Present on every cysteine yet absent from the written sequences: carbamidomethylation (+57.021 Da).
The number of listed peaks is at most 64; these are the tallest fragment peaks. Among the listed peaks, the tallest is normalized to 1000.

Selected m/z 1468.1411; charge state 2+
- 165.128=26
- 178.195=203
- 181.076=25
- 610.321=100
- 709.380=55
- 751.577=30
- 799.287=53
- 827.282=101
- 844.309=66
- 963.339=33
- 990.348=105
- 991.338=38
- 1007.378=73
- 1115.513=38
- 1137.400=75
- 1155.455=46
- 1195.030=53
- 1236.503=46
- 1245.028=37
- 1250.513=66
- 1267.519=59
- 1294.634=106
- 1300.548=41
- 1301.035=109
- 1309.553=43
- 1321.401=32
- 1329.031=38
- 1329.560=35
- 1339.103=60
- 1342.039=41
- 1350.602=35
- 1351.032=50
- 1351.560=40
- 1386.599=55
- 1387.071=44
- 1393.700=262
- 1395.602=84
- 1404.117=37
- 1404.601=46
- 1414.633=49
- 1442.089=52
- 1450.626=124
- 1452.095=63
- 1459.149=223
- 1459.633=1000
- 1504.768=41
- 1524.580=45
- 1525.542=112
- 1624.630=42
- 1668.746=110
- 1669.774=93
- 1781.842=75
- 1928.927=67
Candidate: QMGTECHYFICDVGNREEVYQTAK 0.90
Chemical formula: C124H187N35O42S3
Error: -2.0 ppm
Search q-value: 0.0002
Protein: Short-chain dehydrogenase/reductase 3 (DHRS3, O75911)
Protein positions: 85-108
Observed mass: 2934.268 Da
Fragment ions: 610.32 -> y5+; 709.38 -> y6+; 827.28 -> b7-NH3+; 844.31 -> b7+; 990.35 -> b8-NH3+; 1007.38 -> b8+; 1137.40 -> b9-NH3+; 1195.03 -> y19++; 1236.50 -> b20-NH3++; 1245.03 -> b20++; 1250.51 -> b10-NH3+; 1267.52 -> b10+; 1294.63 -> y11+; 1300.55 -> b21-NH3++; 1351.03 -> b22-NH3++; 1386.60 -> b23-NH3++; 1393.70 -> y12+; 1395.60 -> y23-NH3++; 1404.12 -> y23++; 1459.15 -> parent-H2O++; 1459.63 -> parent-NH3++; 1524.58 -> b12-H2O+; 1525.54 -> b12-NH3+; 1624.63 -> b13-NH3+; 1668.75 -> y14+; 1781.84 -> y15+; 1928.93 -> y16+

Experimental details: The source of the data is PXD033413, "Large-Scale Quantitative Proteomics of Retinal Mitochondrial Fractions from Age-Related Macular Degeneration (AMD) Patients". Source organism: Homo sapiens. The sample: material: retinal pigment epithelium, organelle-enriched fraction; clinical group: no AMD (Minnesota Grading System stage 1). Protease: trypsin. The data come from Orbitrap Fusion Lumos.